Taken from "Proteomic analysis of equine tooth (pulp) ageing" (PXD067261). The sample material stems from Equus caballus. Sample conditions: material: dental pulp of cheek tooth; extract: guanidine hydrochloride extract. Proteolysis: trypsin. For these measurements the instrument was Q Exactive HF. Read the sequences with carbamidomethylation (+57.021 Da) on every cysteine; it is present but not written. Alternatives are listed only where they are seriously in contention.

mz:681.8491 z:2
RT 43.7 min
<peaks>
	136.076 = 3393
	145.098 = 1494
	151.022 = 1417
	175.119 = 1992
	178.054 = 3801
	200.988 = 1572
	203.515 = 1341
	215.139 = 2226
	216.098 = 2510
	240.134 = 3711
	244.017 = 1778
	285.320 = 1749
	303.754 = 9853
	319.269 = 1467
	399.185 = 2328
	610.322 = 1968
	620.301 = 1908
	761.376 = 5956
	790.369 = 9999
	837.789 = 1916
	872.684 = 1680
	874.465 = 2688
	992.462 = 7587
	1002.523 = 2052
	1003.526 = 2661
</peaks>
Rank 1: TSTAGAISELAEGR
How sure: very likely, 90%
Share of listed intensity explained: 16%
Cleavages seen: 4 of 13
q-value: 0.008
Protein: Sperm antigen with calponin homology and coiled-coil domains 1 (SPECC1, F6R9E6)
Position in protein: 125-138
Fragment annotation: 175.119 -> y1, 761.376 -> y7, 874.465 -> y8, 1002.523 -> b11